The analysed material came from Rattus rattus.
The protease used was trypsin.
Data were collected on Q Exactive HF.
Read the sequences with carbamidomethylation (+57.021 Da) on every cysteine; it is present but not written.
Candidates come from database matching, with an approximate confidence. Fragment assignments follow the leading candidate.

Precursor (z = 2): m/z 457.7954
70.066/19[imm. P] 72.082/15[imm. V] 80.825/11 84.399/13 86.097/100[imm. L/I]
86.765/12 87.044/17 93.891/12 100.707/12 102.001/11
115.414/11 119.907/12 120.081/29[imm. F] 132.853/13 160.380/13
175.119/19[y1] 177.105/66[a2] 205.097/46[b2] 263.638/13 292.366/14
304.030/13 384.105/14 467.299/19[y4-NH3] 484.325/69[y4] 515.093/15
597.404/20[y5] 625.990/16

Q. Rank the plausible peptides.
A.
- GFLLPLVR (firm, 98%)

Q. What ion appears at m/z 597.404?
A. The ion y5 gives the peak at m/z 597.404; it corresponds to the last 5 residues (LPLVR), charge 1+.

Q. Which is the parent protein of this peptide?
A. Eosinophil peroxidase (Epx, D3ZSY4, Rattus norvegicus), residues 194 to 201.

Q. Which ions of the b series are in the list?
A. b2.